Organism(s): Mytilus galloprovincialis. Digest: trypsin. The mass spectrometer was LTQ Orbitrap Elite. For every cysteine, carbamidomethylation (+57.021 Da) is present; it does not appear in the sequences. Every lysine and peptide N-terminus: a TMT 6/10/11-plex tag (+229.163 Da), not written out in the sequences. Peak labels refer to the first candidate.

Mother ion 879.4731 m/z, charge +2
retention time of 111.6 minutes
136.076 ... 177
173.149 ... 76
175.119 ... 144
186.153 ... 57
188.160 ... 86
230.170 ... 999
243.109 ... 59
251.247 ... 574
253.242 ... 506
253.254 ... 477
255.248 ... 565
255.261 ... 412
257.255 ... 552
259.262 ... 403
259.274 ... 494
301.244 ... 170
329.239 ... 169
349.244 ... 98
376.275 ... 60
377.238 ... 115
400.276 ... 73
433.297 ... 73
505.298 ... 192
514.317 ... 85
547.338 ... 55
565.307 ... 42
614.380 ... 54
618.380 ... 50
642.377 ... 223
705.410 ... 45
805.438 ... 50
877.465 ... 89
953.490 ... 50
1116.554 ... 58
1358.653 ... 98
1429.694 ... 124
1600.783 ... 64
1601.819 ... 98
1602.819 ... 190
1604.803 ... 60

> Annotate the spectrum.
136.076  immonium Y
175.119  y1
230.170  intact tag
301.244  a1
329.239  b1
400.276  b2
514.317  b3
565.307  y4
614.380  a4
642.377  b4
805.438  b5
953.490  y8
1116.554  y9
1358.653  y11
1429.694  y12

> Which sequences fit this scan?
* VANQYTSSIYNIR [confident]

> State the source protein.
VWFD domain-containing protein (MGAL_10B092382A, A0A8B6HNF8), residues 2456 to 2468 (shared; other genes: 2).